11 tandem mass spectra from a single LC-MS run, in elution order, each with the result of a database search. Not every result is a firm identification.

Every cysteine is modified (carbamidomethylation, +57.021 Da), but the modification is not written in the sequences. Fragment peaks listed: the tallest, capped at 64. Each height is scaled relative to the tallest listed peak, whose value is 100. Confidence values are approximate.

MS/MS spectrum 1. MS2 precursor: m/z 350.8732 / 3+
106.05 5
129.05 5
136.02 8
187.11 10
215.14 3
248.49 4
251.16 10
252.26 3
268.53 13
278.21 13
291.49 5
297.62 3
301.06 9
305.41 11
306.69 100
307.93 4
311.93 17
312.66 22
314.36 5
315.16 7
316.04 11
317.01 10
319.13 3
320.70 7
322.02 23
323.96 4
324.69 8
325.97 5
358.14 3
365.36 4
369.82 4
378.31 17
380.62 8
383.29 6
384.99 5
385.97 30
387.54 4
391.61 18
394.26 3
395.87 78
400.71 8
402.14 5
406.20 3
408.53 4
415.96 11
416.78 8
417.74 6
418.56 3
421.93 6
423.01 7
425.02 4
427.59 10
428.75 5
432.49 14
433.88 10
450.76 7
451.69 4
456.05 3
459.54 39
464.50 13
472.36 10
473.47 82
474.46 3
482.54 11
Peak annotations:
106.05: y1 +S
391.61: b6++
473.47: b7++ +Y
251.16: y2-H2O
136.02: imm Y
Possible sequences:
1. DRKLRIYS: long shot, 35%

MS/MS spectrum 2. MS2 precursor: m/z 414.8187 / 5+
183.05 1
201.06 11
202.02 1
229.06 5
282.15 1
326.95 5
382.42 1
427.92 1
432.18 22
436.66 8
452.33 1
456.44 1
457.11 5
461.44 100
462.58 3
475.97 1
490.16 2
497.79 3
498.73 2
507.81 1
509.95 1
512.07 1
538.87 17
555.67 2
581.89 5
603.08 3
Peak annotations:
326.95: y5++
497.79: y8++ +PNM
603.08: y10++ +PL
581.89: y15+++
229.06: b2 +DL
457.11: b4 +VE
201.06: a2
538.87: b10++ or y14+++
Possible sequences:
1. DLVESGHKPLPNMHRPSR: very likely, 90%
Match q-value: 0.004

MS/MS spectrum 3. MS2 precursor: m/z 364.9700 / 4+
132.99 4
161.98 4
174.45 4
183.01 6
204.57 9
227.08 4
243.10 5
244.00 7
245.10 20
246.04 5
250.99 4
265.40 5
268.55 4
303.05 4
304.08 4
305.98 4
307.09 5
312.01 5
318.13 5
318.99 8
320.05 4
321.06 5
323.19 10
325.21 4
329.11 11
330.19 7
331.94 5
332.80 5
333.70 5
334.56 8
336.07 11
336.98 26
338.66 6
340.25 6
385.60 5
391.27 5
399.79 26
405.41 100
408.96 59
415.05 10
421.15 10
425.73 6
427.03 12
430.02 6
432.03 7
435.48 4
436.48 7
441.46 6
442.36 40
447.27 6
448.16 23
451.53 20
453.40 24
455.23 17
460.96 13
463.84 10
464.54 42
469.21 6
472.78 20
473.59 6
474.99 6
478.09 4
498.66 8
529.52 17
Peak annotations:
408.96: y7++
472.78: y8++ +Q
529.52: y9++ +L
405.41: y10+++ +R
448.16: y11+++ +Q
Possible sequences:
1. DQRLQSRIIKTV: very likely, 95%
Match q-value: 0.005

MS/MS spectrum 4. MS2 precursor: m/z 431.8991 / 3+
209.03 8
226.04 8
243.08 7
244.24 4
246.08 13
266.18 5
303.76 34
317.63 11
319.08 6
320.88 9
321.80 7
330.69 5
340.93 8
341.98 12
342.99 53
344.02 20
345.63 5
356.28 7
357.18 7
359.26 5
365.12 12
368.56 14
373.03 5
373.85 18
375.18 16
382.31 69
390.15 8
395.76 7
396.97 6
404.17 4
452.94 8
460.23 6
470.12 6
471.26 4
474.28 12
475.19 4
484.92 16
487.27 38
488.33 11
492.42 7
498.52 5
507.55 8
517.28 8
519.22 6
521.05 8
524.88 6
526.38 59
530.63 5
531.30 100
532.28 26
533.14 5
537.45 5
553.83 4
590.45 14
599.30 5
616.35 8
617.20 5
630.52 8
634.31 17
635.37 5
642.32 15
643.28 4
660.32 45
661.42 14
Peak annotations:
246.08: y2 +VK
375.18: y3 +E
474.28: y4 +V
531.30: y5 +G
266.18: y5++
660.32: y6 +E
330.69: y6++
404.17: y7++ +F
452.94: y8++ +P
526.38: y9++ +F
590.45: y10++ +K
243.08: b2 +NK
390.15: b3 +F
487.27: b4 +P
634.31: b5 +F
317.63: b5++
382.31: b6++ +E
460.23: b8++ +GV
357.18: y3-H2O
642.32: y6-H2O
475.19: y4 13C
488.33: b4 13C
532.28: y5 13C
635.37: b5 13C
661.42: y6 13C
Possible sequences:
1. NKFPFEGVEVK: very likely, 90%

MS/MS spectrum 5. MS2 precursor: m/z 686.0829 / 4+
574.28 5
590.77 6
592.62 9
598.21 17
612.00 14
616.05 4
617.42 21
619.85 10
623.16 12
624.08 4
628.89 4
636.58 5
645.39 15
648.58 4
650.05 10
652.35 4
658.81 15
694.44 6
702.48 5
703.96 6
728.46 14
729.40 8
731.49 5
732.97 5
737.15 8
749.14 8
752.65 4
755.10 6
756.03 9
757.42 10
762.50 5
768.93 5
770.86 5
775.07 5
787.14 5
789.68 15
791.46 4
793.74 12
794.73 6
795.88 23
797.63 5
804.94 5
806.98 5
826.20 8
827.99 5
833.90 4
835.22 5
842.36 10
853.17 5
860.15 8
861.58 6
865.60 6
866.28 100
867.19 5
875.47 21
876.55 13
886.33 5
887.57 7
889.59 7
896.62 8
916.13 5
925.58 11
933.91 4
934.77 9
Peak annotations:
623.16: y18+++
728.46: b8
875.47: b9 +F
658.81: b14++
729.40: b8 13C
876.55: b9 13C
Possible sequences:
1. DGLKSGIGFPTGVSLNHCAAHYTPNAG: very likely, 90%
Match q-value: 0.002

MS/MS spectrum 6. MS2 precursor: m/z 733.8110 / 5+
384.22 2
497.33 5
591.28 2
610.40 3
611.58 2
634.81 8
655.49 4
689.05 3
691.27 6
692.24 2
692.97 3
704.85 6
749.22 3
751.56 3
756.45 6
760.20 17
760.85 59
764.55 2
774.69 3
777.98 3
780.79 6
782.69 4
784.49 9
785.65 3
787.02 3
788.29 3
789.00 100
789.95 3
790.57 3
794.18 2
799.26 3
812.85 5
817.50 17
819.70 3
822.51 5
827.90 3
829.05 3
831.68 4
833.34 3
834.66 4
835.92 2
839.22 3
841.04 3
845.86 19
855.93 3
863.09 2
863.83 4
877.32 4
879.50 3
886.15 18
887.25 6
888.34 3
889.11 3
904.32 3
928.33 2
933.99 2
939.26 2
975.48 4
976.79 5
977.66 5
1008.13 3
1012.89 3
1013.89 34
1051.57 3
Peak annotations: -
Possible sequences: no peptide assigned

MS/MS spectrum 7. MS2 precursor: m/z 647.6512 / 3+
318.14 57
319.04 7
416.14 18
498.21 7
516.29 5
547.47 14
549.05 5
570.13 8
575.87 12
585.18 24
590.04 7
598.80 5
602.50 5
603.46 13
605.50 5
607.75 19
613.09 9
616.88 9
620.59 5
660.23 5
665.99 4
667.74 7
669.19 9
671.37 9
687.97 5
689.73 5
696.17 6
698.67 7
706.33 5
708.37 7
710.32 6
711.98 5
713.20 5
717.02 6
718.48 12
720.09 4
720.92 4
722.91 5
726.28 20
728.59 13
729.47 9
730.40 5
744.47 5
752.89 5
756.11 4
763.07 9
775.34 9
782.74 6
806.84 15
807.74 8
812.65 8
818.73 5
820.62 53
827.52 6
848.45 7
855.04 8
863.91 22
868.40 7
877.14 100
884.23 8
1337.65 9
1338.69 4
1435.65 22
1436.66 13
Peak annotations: -
Possible sequences: no confident match

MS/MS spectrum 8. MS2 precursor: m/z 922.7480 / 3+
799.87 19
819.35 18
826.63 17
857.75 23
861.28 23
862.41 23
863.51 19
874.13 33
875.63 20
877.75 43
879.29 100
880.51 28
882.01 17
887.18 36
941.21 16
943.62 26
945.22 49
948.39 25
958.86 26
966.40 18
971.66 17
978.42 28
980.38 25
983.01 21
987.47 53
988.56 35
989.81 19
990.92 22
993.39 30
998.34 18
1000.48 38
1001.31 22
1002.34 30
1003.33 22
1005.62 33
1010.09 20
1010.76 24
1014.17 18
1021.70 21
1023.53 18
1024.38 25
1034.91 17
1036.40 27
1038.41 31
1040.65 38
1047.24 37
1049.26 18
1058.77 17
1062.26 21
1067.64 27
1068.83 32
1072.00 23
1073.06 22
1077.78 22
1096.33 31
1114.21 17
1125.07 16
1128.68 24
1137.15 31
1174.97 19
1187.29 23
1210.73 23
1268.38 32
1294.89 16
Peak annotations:
948.39: y9
1005.62: y10 +G
879.29: b8
799.87: b14++
1137.15: b21++
1210.73: b22++ +F
Possible sequences:
1. DNHNVEGIDCVNACYGGVNALFNTI: toss-up, 60%

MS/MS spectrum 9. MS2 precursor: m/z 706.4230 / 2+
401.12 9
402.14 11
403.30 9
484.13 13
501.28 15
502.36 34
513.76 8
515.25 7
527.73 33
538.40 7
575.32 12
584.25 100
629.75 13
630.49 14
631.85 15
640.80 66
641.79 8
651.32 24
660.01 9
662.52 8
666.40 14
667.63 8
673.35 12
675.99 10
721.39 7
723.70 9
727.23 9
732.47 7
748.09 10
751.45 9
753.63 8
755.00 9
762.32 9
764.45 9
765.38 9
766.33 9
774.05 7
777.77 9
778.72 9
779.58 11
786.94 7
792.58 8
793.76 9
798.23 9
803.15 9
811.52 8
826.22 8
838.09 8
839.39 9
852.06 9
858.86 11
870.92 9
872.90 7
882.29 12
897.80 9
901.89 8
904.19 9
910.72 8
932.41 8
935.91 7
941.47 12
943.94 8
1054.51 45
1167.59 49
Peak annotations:
910.72: y8
502.36: b5
630.49: b6 +K
727.23: b7 +P
941.47: b9 +DV
1054.51: b10 +I
527.73: b10++
1167.59: b11 +L
584.25: b11++
640.80: b12++ +L
764.45: y7-H2O
484.13: b5-H2O
Possible sequences:
1. DSVSIKPDVILLL: near certain, 98%
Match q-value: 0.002

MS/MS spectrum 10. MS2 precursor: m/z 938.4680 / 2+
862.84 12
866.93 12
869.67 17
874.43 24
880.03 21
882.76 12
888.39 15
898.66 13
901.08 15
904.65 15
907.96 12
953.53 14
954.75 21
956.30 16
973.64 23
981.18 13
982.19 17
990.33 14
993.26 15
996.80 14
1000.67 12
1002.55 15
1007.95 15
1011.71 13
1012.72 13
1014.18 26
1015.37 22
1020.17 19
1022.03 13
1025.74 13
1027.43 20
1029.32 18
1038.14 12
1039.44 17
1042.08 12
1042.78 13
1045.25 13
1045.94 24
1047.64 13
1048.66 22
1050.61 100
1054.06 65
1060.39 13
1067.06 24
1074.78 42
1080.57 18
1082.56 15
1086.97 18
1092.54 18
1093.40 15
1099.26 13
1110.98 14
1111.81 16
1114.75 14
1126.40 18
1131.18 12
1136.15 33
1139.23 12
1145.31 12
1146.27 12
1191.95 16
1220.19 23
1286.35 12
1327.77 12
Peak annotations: -
Possible sequences: unidentified

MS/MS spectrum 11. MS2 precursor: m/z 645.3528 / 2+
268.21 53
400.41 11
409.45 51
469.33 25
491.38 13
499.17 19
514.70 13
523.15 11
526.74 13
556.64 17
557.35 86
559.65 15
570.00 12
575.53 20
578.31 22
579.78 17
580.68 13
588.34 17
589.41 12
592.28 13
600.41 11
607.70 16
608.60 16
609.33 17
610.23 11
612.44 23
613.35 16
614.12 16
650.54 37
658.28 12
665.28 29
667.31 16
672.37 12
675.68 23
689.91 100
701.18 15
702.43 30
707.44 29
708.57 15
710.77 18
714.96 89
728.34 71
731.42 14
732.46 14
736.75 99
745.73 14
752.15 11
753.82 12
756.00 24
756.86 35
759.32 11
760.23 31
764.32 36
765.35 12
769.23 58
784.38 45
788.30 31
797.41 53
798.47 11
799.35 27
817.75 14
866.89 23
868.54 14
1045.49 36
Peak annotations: -
Possible sequences: unidentified

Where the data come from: Organism of origin: Schizosaccharomyces pombe OY26. Experimental condition: strain: oy26; material: whole cell lysate; extract: in-gel digest with AspN. Cleaved with Asp-N. Fragmentation was carried out by CID, with LTQ Orbitrap Elite as the instrument. Fragment tolerance: 0.5 m/z.